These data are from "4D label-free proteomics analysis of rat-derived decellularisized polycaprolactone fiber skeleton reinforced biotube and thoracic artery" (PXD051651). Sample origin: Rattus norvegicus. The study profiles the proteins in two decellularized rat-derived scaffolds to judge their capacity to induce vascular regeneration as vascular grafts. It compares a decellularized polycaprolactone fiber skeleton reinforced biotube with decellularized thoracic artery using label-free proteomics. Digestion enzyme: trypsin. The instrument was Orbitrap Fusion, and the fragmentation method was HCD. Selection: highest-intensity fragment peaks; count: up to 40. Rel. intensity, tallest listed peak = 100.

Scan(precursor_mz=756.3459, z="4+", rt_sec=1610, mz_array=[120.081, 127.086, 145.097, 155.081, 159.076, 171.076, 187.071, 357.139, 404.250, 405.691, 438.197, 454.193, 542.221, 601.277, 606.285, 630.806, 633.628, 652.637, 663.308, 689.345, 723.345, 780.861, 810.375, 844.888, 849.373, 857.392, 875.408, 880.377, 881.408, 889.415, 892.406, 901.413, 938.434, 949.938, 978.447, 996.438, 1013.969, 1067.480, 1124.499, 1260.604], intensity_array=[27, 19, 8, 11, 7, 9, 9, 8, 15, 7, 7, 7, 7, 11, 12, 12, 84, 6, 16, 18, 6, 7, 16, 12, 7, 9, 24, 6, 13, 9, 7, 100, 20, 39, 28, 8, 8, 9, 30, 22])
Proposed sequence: GEP(+15.99)GPP(+15.99)GPAGFAGP(+15.99)P(+15.99)GADGQP(+15.99)GAKGEP(+15.99)GDTGVK
Confidence: very low
Measured neutral mass: 3021.354 Da
Peaks accounted for: y20+++ = 633.628; y20++ = 949.938; b13 = 1124.499; y21++ = 978.447; F immonium = 120.081; y9 = 875.408; internal GP-CO = 127.086; y7 = 689.345; y4 = 404.250; internal GP = 155.081; y9-H2O = 857.392; internal P(+15.99)G = 171.076; b12 = 1067.480; y29+++ = 889.415; b2 = 187.071; y22++ = 1013.969; b11 = 996.438; b4 = 357.139; b5 = 454.193; internal P(+15.99)GADGQ = 542.221; a2 = 159.076; b10 = 849.373; internal P(+15.99)GPP(+15.99)G = 438.197; y21+++ = 652.637